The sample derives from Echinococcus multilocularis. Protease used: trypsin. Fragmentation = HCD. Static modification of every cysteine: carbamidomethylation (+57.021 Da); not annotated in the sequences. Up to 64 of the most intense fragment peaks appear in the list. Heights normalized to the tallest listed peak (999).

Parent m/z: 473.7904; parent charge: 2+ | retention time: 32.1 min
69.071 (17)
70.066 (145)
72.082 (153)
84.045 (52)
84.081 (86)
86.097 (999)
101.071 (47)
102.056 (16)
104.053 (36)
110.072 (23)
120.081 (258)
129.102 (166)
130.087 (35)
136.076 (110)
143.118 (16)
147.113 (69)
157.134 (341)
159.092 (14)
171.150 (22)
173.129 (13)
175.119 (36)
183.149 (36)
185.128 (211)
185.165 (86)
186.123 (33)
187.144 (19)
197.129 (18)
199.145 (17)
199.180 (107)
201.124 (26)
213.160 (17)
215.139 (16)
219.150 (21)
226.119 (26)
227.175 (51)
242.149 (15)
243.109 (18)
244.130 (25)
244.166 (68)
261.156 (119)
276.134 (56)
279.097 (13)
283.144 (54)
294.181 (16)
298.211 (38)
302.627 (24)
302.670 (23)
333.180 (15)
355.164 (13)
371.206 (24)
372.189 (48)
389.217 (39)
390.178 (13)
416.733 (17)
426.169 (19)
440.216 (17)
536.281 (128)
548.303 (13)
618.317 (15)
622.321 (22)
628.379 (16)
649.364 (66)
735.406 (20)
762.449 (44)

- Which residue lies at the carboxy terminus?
  The residue is lysine (K).

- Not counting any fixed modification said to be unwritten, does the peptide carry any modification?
  No, none.

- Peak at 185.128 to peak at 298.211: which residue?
  A gap of 113.083 fits leucine or isoleucine (L/I), residue mass 113.084.

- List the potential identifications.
  - ALLIFQNK	99%

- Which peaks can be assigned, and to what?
  84.045,Imm-Q-NH3
84.081,Imm-K-NH3
86.097,Imm-L/I
101.071,Imm-Q
120.081,Imm-F
129.102,y1-H2O
130.087,y1-NH3
147.113,y1
157.134,a2
185.128,b2
199.180,internal LL-CO
227.175,internal LL
243.109,internal QN
244.130,y2-NH3
261.156,y2
276.134,internal FQ
298.211,b3
371.206,y3-H2O
372.189,y3-NH3
389.217,y3
390.178,internal FQN
536.281,y4
649.364,y5
762.449,y6

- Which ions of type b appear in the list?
  b2 and b3.

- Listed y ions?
  y1, y2, y3, y4, y5 and y6.

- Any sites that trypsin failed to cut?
  No missed cleavages.